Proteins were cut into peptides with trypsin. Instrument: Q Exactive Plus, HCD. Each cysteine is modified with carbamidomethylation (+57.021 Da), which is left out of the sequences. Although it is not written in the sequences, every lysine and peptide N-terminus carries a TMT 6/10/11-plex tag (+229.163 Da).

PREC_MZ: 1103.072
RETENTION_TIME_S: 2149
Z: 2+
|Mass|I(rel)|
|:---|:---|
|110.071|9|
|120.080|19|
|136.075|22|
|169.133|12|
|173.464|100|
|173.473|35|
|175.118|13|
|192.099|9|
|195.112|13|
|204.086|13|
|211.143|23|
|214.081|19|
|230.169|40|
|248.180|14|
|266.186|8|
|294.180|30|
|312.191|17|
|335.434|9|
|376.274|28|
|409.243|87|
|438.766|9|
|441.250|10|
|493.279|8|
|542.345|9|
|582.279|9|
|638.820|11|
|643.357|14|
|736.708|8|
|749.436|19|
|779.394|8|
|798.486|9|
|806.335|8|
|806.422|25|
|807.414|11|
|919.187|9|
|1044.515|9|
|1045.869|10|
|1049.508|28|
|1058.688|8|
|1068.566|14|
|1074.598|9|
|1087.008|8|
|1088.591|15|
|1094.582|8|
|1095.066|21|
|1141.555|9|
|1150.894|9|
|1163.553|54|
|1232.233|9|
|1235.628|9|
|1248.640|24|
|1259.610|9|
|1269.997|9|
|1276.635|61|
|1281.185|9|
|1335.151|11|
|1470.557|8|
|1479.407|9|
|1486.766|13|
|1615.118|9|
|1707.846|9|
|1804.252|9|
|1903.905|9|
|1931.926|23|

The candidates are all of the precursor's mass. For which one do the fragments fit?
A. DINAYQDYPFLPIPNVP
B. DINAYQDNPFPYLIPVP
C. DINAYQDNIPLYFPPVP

(C)
How many b and y ions does each candidate match? 3 for A, 6 for B and 8 for C.

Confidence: high, 99%
Peak labels: y3 (312.19) | y4 (409.24) | b4 (643.36) | b5 (806.42) | b7 (1049.51) | b8 (1163.55) | b9 (1276.64) | b11 (1486.77) | y3-H2O (294.18) | b9-NH3 (1259.61) | a9 (1248.64) | int FPPV (441.25) | F immonium (120.08) | Y immonium (136.08) | tag ion (230.17)